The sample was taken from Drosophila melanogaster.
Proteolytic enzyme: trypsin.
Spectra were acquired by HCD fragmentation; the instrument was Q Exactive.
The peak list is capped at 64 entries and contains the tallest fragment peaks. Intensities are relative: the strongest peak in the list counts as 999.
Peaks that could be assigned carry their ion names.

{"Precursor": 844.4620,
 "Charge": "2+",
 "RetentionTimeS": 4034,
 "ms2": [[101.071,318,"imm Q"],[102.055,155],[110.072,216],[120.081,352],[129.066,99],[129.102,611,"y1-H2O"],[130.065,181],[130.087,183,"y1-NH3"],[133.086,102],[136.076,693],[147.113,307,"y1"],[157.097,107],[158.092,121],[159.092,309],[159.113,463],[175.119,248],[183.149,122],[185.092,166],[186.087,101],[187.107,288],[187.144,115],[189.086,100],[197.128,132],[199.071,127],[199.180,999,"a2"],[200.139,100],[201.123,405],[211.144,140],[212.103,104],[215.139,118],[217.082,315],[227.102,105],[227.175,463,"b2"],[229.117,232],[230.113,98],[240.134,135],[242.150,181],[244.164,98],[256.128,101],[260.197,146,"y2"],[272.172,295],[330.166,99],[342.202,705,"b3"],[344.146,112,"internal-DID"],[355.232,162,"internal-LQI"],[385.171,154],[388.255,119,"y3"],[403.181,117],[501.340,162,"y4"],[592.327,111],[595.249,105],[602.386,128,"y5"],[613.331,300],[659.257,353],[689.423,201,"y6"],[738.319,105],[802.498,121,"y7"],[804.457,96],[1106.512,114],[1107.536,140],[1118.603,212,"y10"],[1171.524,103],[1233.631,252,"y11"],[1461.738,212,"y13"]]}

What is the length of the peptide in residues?
15 residues long.

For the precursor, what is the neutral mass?
By the relation M = (m/z − 1.00728) × 2, M is 1686.909 Da.

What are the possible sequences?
{"IIDIDSNDISTLQIK": "99%"}

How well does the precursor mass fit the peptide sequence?
By calculation the m/z is 844.4593, which means an error of +3.2 ppm.

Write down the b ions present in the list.
b2 and b3.

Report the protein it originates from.
RE33981p (anon-EST:Posey268, Q9W5T4), residues 509 to 523.